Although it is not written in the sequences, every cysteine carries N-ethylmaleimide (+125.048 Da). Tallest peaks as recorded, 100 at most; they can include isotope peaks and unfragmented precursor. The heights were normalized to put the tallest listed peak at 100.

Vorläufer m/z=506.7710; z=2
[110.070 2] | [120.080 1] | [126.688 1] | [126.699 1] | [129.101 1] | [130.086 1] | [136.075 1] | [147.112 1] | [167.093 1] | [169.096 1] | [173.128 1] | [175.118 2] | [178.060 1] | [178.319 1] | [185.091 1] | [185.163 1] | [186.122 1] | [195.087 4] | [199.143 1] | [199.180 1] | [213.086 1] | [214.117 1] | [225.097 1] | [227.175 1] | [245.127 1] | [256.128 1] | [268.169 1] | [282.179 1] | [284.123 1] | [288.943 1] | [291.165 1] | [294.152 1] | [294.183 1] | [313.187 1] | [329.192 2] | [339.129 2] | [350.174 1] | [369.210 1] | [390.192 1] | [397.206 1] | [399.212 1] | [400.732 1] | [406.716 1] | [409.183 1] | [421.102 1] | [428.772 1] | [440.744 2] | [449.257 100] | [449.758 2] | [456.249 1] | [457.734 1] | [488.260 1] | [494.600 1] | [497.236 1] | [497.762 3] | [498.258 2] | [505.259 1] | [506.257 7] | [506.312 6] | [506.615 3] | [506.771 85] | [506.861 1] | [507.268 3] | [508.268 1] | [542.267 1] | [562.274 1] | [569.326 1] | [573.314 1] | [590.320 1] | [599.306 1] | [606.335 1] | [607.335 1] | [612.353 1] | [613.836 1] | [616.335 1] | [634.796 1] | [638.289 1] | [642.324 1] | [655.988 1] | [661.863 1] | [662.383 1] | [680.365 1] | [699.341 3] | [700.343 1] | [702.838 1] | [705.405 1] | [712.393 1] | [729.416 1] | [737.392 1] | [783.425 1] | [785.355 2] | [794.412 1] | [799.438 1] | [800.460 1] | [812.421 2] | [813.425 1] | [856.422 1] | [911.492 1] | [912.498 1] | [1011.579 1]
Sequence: DPALMRPGR (almost certain, 99%)
Modified residues: none; Precursor mass error: -0.9 ppm; Backbone bonds with an ion: 6 of 8
Fragment assignments: 175.118 (y(1)), 329.192 (y(3)), 616.335 (y(5)), 729.416 (y(6)), 800.460 (y(7)), 400.732 (y(7)^2+), 449.257 (y(8)^2+), 213.086 (b(2)), 284.123 (b(3)), 397.206 (b(4)), 599.306 (y(5)-NH3), 712.393 (y(6)-NH3), 783.425 (y(7)-NH3), 440.744 (y(8)-NH3^2+), 185.091 (a(2)), 256.128 (a(3)), 369.210 (a(4)), 497.762 (parent-H2O^2+), 498.258 (parent-NH3^2+), 506.771 (parent^2+), 169.096 (internal PA), 282.179 (internal PAL), 449.758 (y(8)^2+ M+1), 507.268 (parent^2+ M+1)

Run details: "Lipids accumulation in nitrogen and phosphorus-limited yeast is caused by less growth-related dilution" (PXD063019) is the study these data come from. The study covers Yarrowia lipolytica and Rhodotorula toruloides. Sample details: strain: IFO0880; material: cells; method: label-free data-dependent acquisition, Orbitrap Fusion Lumos. Digestion: trypsin. Ions fragmented via HCD.